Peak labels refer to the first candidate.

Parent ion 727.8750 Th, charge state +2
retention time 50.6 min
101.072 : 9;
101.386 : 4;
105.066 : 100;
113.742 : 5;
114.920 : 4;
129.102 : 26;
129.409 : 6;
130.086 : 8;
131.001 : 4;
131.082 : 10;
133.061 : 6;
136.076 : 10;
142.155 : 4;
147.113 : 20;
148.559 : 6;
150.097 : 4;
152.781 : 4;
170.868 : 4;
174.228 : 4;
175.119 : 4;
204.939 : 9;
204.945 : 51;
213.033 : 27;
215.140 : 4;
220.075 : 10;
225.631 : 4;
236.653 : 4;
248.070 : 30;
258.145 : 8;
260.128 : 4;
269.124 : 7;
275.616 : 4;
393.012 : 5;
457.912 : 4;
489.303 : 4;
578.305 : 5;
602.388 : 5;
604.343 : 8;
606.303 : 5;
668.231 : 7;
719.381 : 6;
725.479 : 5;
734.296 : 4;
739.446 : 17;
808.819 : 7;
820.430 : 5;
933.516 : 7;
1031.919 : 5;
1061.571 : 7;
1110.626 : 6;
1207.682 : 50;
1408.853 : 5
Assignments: {"imm(Q)": 101.072, "y1-H2O": 129.102, "y1-NH3": 130.086, "y1": 147.113, "a2": 220.075, "b2": 248.070, "y2-NH3": 258.145, "internal PGN": 269.124, "y4": 489.303, "y5": 602.388, "y11 2+": 604.343, "internal PGNSLH": 606.303, "y6": 739.446, "y10": 1110.626, "y11": 1207.682}
Candidates, best first: {"SC(+57.02)PGNSLHLTLQK": "confident"}
PTMs: carbamidomethylation on C2 | Molecular formula: C61H103N19O20S | Error: +0.5 ppm | Explained intensity: 37% | Order not shown by the fragments: S1-C2, G4-L7, T10-Q12

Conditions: Proteins were digested with trypsin. The data come from Q Exactive.